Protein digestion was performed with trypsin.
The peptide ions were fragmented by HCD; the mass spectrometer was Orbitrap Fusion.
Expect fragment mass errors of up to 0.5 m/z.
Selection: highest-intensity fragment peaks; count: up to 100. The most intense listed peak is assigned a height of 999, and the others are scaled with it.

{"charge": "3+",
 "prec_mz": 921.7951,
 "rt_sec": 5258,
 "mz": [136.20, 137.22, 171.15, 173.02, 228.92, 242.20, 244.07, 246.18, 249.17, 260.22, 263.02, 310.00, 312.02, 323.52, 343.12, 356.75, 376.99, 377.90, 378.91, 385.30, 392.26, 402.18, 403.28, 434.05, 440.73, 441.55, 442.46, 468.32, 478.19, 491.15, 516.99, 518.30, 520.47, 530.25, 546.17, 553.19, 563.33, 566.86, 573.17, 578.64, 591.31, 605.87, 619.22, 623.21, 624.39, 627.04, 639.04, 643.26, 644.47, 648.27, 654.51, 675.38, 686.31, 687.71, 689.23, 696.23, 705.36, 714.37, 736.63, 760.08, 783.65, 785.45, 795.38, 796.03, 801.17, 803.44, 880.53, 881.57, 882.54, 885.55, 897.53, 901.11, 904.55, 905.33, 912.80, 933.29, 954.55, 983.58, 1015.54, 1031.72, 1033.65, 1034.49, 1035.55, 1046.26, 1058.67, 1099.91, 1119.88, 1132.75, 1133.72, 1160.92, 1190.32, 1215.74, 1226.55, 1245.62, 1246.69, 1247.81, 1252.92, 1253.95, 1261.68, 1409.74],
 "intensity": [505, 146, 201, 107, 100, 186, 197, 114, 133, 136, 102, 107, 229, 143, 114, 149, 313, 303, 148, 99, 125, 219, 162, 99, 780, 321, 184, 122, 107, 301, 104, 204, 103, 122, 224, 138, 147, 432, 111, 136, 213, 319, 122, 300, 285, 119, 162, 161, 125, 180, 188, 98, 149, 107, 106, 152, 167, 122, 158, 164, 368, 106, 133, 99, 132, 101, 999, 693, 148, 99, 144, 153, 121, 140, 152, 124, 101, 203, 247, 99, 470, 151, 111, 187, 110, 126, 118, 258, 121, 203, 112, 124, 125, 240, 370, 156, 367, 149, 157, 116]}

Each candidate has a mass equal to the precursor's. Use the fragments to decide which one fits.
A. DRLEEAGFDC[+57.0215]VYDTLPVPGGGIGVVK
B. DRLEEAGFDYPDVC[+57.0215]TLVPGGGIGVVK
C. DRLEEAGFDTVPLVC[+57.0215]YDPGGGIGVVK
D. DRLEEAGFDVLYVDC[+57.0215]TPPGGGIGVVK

DRLEEAGFDVLYVDC[+57.0215]TPPGGGIGVVK, choice D.

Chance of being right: 0.99
Annotated peaks: 246.18 [y(2)] | 402.18 [y(4)] | 783.65 [y(9)] | 880.53 [y(10)] | 440.73 [y(10)^2] | 760.08 [y(15)^2] | 1190.32 [y(23)^2] | 1246.69 [y(24)^2] | 385.30 [b(3)] | 643.26 [b(5)] | 714.37 [b(6)] | 1033.65 [b(9)] | 1132.75 [b(10)] | 566.86 [b(10)^2] | 1245.62 [b(11)] | 623.21 [b(11)^2] | 1015.54 [b(9)-H2O] | 136.20 [Y immonium] | 881.57 [y(10)+i] | 1034.49 [b(9)+i] | 1133.72 [b(10)+i]